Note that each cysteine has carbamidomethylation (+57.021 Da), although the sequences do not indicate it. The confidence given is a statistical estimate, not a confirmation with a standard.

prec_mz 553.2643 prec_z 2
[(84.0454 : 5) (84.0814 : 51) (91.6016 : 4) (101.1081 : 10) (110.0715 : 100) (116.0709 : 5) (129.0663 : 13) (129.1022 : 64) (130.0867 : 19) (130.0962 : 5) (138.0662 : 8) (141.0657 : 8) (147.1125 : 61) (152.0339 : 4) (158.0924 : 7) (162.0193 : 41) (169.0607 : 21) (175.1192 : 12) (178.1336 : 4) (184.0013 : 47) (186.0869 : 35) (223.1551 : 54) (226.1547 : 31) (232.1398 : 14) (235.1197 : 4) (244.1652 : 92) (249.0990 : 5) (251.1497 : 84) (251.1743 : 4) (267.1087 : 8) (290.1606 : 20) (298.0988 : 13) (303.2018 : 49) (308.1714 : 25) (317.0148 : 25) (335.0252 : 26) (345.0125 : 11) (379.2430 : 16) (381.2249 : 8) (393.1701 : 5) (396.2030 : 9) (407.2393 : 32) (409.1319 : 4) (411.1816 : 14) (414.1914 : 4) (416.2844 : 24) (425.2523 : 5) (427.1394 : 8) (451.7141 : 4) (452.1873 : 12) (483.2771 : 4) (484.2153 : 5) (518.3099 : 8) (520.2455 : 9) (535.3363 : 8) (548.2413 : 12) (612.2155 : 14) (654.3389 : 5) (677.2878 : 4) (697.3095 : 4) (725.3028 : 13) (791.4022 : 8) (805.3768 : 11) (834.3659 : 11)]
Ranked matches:
- GQEHCLHPK - 0.99
Modifications: only the fixed ones; Theoretical neutral mass: 1104.5135 Da; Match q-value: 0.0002; Protein's organism: Homo sapiens; Measured neutral mass: 1104.514 Da; Residues whose order the peaks leave open: G1-Q2
Assigned peaks: [(147.1125, "y1"), (244.1652, "y2"), (381.2249, "y3"), (654.3389, "y5"), (791.4022, "y6"), (396.2030, "y6^2"), (186.0869, "b2"), (452.1873, "b4"), (612.2155, "b5"), (725.3028, "b6"), (129.1022, "y1-H2O"), (130.0867, "y1-NH3"), (226.1547, "y2-H2O"), (451.7141, "y7-H2O^2"), (169.0607, "b2-NH3"), (158.0924, "a2"), (697.3095, "a6"), (411.1816, "internal HCL"), (427.1394, "internal EHC"), (548.2413, "internal HCLH"), (84.0454, "E-H2O immonium"), (84.0814, "K-NH3 immonium"), (101.1081, "K immonium"), (110.0715, "H immonium")]

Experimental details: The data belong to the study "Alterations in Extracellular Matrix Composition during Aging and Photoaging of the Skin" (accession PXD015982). The specimen is from Homo sapiens. Experimental condition: material: skin, forearm (sun-exposed). The peptides come from proteins digested with trypsin. The mass spectrometer was LTQ Orbitrap Velos.